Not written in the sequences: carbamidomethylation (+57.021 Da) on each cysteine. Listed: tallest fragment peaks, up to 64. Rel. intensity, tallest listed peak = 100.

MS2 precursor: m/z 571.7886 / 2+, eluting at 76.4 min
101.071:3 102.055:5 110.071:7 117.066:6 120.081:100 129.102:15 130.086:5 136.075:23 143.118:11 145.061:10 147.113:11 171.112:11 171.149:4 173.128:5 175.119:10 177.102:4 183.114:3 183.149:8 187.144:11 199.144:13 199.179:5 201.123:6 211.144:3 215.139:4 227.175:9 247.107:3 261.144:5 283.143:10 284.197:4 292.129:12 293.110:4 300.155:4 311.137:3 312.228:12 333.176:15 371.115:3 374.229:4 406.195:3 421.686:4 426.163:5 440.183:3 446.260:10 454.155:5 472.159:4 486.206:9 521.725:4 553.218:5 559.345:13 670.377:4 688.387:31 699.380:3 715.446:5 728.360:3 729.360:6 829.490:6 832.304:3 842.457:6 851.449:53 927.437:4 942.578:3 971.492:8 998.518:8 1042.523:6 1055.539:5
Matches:
* SGFYELLGEK, 99%
Mods: none | Calculated monoisotopic mass: 1141.5655 Da | Precursor mass error: -2.5 ppm | Matched intensity: 67% | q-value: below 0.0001 | Observed mass: 1141.563 Da | Residues whose order the peaks leave open: G8-E9
Fragment assignments:
y(1)	147.113
y(3)	333.176
y(4)	446.260
y(5)	559.345
y(6)	688.387
y(7)	851.449
y(8)	998.518
y(9)	1055.539
b(2)	145.061
b(3)	292.129
y(1)-H2O	129.102
y(1)-NH3	130.086
y(6)-H2O	670.377
a(2)	117.066
int(LG-CO)	143.118
int(LG)	171.112
int(LL-CO)	199.179
int(LL)	227.175
int(FY-CO)	283.143
int(LLG)	284.197
int(YE)	293.110
int(LGE)	300.155
int(FY)	311.137
int(YEL)	406.195
int(FYE)	440.183
imm. E	102.055
imm. F	120.081
imm. Y	136.075

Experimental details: Protease used: trypsin. Acquisition: HCD on Orbitrap Exploris 480.